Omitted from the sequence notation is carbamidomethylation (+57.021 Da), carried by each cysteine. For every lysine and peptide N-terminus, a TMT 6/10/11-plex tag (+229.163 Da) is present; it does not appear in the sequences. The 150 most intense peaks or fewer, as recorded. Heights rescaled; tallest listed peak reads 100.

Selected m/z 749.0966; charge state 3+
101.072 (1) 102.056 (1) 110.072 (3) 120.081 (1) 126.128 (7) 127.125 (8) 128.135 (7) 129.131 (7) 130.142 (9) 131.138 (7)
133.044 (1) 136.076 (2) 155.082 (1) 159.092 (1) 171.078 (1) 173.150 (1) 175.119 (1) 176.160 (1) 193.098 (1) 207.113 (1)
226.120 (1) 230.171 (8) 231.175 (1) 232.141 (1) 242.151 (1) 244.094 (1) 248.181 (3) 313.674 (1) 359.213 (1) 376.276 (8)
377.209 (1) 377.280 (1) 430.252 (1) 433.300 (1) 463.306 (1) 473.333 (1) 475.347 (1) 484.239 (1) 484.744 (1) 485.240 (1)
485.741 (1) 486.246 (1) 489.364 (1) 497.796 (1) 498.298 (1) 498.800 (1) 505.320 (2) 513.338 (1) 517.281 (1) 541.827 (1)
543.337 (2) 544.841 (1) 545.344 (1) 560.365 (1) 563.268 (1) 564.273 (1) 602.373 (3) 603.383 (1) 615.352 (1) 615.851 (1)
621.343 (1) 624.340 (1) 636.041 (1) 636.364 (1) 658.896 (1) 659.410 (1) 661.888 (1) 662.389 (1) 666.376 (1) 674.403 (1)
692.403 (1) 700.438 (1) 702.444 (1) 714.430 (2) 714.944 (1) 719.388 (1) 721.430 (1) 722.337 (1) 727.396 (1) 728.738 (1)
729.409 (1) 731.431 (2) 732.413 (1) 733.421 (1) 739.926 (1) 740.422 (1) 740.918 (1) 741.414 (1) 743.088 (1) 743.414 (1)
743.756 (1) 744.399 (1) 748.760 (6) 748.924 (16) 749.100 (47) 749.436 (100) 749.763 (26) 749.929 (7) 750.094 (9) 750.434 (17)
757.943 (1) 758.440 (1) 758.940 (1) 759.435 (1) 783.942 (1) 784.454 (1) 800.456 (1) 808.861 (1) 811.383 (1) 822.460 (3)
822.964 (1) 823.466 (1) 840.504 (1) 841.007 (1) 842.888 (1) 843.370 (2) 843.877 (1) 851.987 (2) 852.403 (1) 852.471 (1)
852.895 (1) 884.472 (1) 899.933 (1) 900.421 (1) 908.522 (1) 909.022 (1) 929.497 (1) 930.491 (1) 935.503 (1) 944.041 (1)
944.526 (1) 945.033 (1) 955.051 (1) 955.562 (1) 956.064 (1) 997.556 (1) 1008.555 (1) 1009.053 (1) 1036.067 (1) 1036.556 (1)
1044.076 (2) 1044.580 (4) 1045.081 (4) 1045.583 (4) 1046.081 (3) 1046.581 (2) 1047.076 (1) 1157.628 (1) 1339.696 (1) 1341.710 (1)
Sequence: EAIWAEVEKEPEK (99%)
Modifications: only the fixed ones
Matched intensity: 57%
Bond coverage: 11 of 12
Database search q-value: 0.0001
Residues the ladder does not order: V7-E8
Matched peaks: 376.28 is y1+; 505.32 is y2+; 602.37 is y3+; 544.84 is y5++; 658.90 is y7++; 758.94 is y9++; 851.99 is y10++; 908.52 is y11++; 944.04 is y12++; 359.21 is b1+; 430.25 is b2+; 543.34 is b3+; 729.41 is b4+; 800.46 is b5+; 929.50 is b6+; 757.94 is b9++; 822.46 is b10++; 935.50 is b12++; 743.09 is parent-H2O+++; 749.10 is parent+++; 102.06 is imm. E; 159.09 is imm. W; 230.17 is whole tag; 126.13 is reporter; 127.13 is reporter; 128.14 is reporter; 129.13 is reporter; 130.14 is reporter; 131.14 is reporter; 231.18 is whole tag isotope; 377.28 is y1+ isotope; 545.34 is y5++ isotope; 749.44 is parent+++ isotope; 758.44 is b9++ isotope; 759.44 is y9++ isotope; 822.96 is b10++ isotope; 823.47 is b10++ 2nd isotope; 909.02 is y11++ isotope

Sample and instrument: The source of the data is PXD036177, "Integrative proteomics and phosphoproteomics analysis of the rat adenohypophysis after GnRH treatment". The sample comes from Rattus norvegicus. Sample conditions: material: adenohypophysis; multiplexed conditions: negative control and GnRH (gonadorelin) treated. Digested with trypsin. Fragmentation: HCD; instrument: Q Exactive HF.